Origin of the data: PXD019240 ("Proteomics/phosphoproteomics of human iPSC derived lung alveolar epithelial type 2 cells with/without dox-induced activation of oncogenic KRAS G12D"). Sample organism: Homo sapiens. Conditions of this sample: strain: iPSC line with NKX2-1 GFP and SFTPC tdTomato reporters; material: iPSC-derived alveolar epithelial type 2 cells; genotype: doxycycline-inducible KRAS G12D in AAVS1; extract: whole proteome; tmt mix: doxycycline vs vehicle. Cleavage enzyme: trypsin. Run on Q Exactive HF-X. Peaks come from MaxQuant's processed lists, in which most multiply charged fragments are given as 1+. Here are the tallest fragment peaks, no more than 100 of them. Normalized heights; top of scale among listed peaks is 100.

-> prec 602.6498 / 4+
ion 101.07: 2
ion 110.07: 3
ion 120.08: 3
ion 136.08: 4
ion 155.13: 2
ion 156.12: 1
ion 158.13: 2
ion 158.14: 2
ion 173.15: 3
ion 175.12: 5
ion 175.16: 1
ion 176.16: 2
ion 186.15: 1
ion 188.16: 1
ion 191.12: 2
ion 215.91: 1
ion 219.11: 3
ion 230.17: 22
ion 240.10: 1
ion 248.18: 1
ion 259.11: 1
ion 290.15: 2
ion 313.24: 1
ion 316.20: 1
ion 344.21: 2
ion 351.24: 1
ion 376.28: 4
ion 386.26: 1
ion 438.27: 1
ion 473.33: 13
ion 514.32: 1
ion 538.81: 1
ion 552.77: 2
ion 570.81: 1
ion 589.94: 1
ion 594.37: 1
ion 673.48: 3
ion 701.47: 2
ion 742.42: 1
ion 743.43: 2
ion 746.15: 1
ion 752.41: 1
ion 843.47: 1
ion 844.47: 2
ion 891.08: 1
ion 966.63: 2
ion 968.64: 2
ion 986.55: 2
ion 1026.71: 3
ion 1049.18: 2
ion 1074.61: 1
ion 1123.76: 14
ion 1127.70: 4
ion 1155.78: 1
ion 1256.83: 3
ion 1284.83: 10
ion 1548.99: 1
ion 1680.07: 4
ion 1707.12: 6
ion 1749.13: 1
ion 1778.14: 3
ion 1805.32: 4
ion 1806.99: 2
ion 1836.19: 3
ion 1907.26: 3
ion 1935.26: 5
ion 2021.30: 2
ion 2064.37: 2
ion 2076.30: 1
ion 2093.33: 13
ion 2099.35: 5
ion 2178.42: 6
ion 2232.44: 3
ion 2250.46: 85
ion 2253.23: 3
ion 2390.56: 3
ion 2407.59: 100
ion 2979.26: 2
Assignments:
376.28 y1
473.33 y2
1026.71 y5
1123.76 y6
1707.12 y9
2064.37 y10
344.21 b1
701.47 b2
351.24 b2²⁺
1155.78 b4
1284.83 b5
1836.19 b8
1935.26 b9
673.48 a2
1256.83 a5
1907.26 a9
2407.59 prec
230.17 cleaved tag
Sequences that fit:
1. (+229.16)-NK(+229.16)PK(+229.16)EPPK(+229.16)VPK(+229.16) (confidence 0.99)
Chemical formula: C98[13C]20H200N21[15N]5O25
Error: +0.0 ppm
Bond coverage: 8 of 10
Protein match: WD repeat-containing protein 36 (WDR36, Q8NI36)
Species: Homo sapiens
Stretches of unproven order: P3-K4, P7-K8